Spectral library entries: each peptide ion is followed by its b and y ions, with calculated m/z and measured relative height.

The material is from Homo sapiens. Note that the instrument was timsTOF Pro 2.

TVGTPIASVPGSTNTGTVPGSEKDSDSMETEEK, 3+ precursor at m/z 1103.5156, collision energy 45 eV
x: 359.193, rel_int: 66, annotation: b4
x: 506.246, rel_int: 67, annotation: y4
x: 569.329, rel_int: 64, annotation: b6
x: 635.288, rel_int: 43, annotation: y5
x: 640.366, rel_int: 100, annotation: b7
x: 727.398, rel_int: 38, annotation: b8
x: 826.467, rel_int: 78, annotation: b9
x: 834.849, rel_int: 92, annotation: y15^2
x: 1067.573, rel_int: 50, annotation: b12
x: 1165.003, rel_int: 59, annotation: y22^2
x: 1242.040, rel_int: 9, annotation: y24^2
x: 1291.574, rel_int: 37, annotation: y25^2
x: 1335.090, rel_int: 49, annotation: y26^2
x: 1370.609, rel_int: 44, annotation: y27^2
x: 1475.677, rel_int: 39, annotation: y29^2
x: 1554.712, rel_int: 78, annotation: y31^2

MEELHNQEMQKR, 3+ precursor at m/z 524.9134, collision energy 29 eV
x: 281.660, rel_int: 44, annotation: y4^2
x: 390.133, rel_int: 73, annotation: b3
x: 410.211, rel_int: 63, annotation: y6^2
x: 431.272, rel_int: 27, annotation: y3
x: 535.762, rel_int: 50, annotation: y8^2
x: 562.313, rel_int: 49, annotation: y4
x: 592.304, rel_int: 49, annotation: y9^2
x: 640.276, rel_int: 30, annotation: b5
x: 656.825, rel_int: 100, annotation: y10^2
x: 691.356, rel_int: 40, annotation: y5
x: 721.346, rel_int: 75, annotation: y11^2
x: 819.414, rel_int: 43, annotation: y6
x: 933.457, rel_int: 12, annotation: y7
x: 1011.420, rel_int: 37, annotation: b8
x: 1070.516, rel_int: 41, annotation: y8

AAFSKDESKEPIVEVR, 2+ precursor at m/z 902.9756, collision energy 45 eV
x: 377.182, rel_int: 35, annotation: b4
x: 505.277, rel_int: 100, annotation: b5
x: 712.435, rel_int: 50, annotation: y6
x: 969.573, rel_int: 53, annotation: y8
x: 1093.516, rel_int: 47, annotation: b10
x: 1300.674, rel_int: 23, annotation: y11
x: 1531.764, rel_int: 63, annotation: b14

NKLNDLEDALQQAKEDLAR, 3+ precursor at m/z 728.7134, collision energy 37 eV
x: 356.229, rel_int: 34, annotation: b3
x: 359.240, rel_int: 40, annotation: y3
x: 465.754, rel_int: 77, annotation: y8^2
x: 471.730, rel_int: 66, annotation: b8^2
x: 474.267, rel_int: 33, annotation: y4
x: 529.783, rel_int: 100, annotation: y9^2
x: 585.299, rel_int: 24, annotation: b5
x: 586.325, rel_int: 40, annotation: y10^2
x: 603.310, rel_int: 53, annotation: y5
x: 621.844, rel_int: 42, annotation: y11^2
x: 627.820, rel_int: 40, annotation: b11^2
x: 679.357, rel_int: 38, annotation: y12^2
x: 698.383, rel_int: 11, annotation: b6
x: 731.405, rel_int: 36, annotation: y6
x: 743.878, rel_int: 60, annotation: y13^2
x: 800.420, rel_int: 54, annotation: y14^2
x: 802.442, rel_int: 25, annotation: y7
x: 827.426, rel_int: 29, annotation: b7
x: 857.934, rel_int: 25, annotation: y15^2
x: 913.450, rel_int: 32, annotation: b16^2
x: 914.955, rel_int: 45, annotation: y16^2
x: 930.500, rel_int: 33, annotation: y8
x: 971.497, rel_int: 48, annotation: y17^2
x: 1005.511, rel_int: 46, annotation: b18^2
x: 1013.490, rel_int: 44, annotation: b9
x: 1058.559, rel_int: 27, annotation: y9
x: 1126.574, rel_int: 29, annotation: b10
x: 1357.707, rel_int: 11, annotation: y12
x: 1486.750, rel_int: 5, annotation: y13

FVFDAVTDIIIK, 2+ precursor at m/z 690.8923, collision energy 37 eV
x: 247.144, rel_int: 59, annotation: b2
x: 260.197, rel_int: 9, annotation: y2
x: 373.281, rel_int: 26, annotation: y3
x: 394.213, rel_int: 33, annotation: b3
x: 486.365, rel_int: 41, annotation: y4
x: 509.239, rel_int: 46, annotation: b4
x: 580.277, rel_int: 17, annotation: b5
x: 601.392, rel_int: 22, annotation: y5
x: 679.345, rel_int: 14, annotation: b6
x: 702.440, rel_int: 98, annotation: y6
x: 780.393, rel_int: 19, annotation: b7
x: 801.508, rel_int: 68, annotation: y7
x: 872.545, rel_int: 67, annotation: y8
x: 895.420, rel_int: 21, annotation: b8
x: 987.572, rel_int: 55, annotation: y9
x: 1008.504, rel_int: 3, annotation: b9
x: 1134.641, rel_int: 100, annotation: y10
x: 1233.709, rel_int: 18, annotation: y11
x: 1234.672, rel_int: 16, annotation: b11

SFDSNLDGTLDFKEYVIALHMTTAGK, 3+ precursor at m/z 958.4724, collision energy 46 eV
x: 204.134, rel_int: 85, annotation: y2
x: 350.135, rel_int: 32, annotation: b3
x: 373.187, rel_int: 28, annotation: y7^2
x: 376.219, rel_int: 22, annotation: y4
x: 437.167, rel_int: 49, annotation: b4
x: 477.267, rel_int: 24, annotation: y5
x: 521.789, rel_int: 29, annotation: y10^2
x: 551.210, rel_int: 39, annotation: b5
x: 571.324, rel_int: 45, annotation: y11^2
x: 608.307, rel_int: 38, annotation: y6
x: 664.294, rel_int: 63, annotation: b6
x: 717.377, rel_int: 28, annotation: y13^2
x: 745.366, rel_int: 100, annotation: y7
x: 779.321, rel_int: 74, annotation: b7
x: 836.342, rel_int: 35, annotation: b8
x: 854.958, rel_int: 42, annotation: y15^2
x: 858.450, rel_int: 27, annotation: y8
x: 912.472, rel_int: 52, annotation: y16^2
x: 929.487, rel_int: 66, annotation: y9
x: 937.390, rel_int: 5, annotation: b9
x: 969.014, rel_int: 47, annotation: y17^2
x: 972.965, rel_int: 39, annotation: b17^2
x: 1008.483, rel_int: 27, annotation: b18^2
x: 1019.538, rel_int: 49, annotation: y18^2
x: 1042.571, rel_int: 24, annotation: y10
x: 1048.048, rel_int: 35, annotation: y19^2
x: 1105.562, rel_int: 50, annotation: y20^2
x: 1141.640, rel_int: 15, annotation: y11
x: 1162.104, rel_int: 34, annotation: y21^2
x: 1165.501, rel_int: 43, annotation: b11
x: 1219.125, rel_int: 57, annotation: y22^2
x: 1262.641, rel_int: 35, annotation: y23^2
x: 1304.703, rel_int: 26, annotation: y12
x: 1312.569, rel_int: 33, annotation: b12
x: 1320.155, rel_int: 85, annotation: y24^2
x: 1335.641, rel_int: 24, annotation: b24^2
x: 1433.746, rel_int: 5, annotation: y13
x: 1561.841, rel_int: 39, annotation: y14